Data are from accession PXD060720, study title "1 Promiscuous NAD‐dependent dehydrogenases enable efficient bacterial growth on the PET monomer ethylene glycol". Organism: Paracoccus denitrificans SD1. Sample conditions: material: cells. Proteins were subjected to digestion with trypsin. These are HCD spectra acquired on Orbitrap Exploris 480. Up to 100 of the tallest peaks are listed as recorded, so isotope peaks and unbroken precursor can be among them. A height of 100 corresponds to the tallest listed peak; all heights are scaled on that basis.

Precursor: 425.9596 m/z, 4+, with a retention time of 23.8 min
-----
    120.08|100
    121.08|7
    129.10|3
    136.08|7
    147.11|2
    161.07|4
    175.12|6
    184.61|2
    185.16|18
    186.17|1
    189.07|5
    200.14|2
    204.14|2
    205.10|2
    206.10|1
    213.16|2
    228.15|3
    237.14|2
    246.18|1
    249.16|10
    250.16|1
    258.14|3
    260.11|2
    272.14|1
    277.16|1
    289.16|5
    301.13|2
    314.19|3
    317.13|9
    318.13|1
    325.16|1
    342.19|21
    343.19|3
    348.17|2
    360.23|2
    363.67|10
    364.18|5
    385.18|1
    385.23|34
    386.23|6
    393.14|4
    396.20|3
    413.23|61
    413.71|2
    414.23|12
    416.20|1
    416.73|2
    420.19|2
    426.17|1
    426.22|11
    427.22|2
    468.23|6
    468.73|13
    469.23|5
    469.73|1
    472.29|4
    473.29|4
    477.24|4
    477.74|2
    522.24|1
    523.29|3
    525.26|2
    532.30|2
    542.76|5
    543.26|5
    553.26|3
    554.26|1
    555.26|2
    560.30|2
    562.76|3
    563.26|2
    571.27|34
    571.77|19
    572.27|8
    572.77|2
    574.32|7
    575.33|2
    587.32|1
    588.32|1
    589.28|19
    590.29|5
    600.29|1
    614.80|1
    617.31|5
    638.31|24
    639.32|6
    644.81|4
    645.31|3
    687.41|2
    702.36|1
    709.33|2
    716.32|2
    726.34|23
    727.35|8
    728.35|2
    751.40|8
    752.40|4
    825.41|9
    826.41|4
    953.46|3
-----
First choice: RANAFGMQVHYHNR (prob. 99%)
Elemental formula: C73H109N27O19S; Calculated mass: 1699.8114 Da; Precursor mass error: -1.2 ppm; Share of listed intensity explained: 75%; Bond coverage: 10 of 13; Source protein: Glyoxylate reductase (Pden_1941, A1B3E0); Protein positions: 176-189; Organism: Paracoccus denitrificans; Precursor neutral mass: 1699.809 Da; Residues whose order the peaks leave open: R1-N3, Y11-H12
Assignments:
- y1, 175.12
- y2, 289.16
- y4, 589.28
- y5, 726.34
- y5++, 363.67
- y6, 825.41
- y7, 953.46
- y7++, 477.24
- y8++, 542.76
- y9++, 571.27
- y10++, 644.81
- b3, 342.19
- b4, 413.23
- b5, 560.30
- b6, 617.31
- y2-NH3, 272.14
- y3-NH3++, 205.10
- y7-NH3++, 468.73
- y9-NH3++, 562.76
- b3-NH3, 325.16
- b4-NH3, 396.20
- b6-NH3, 600.29
- a3, 314.19
- a4, 385.23
- a5, 532.30
- internal GM-CO, 161.07
- internal GM, 189.07
- internal VH, 237.14
- internal MQ, 260.11
- internal HY, 301.13
- internal GMQ, 317.13
- internal GMQV, 416.20
- immonium F, 120.08
- immonium Y, 136.08
- immonium F 13C, 121.08
- internal GMQ 13C, 318.13
- b3 13C, 343.19
- y5++ 13C, 364.18
- a4 13C, 386.23
- b4 13C, 414.23
- y7-NH3++ 13C, 469.23
- y7-NH3++ 13C2, 469.73
- y7++ 13C, 477.74
- y8++ 13C, 543.26
- y9-NH3++ 13C, 563.26
- y9++ 13C, 571.77
- y9++ 13C2, 572.27
- y9++ 13C3, 572.77
- y4 13C, 590.29
- y10++ 13C, 645.31
- y5 13C, 727.35
- y5 13C2, 728.35
- y6 13C, 826.41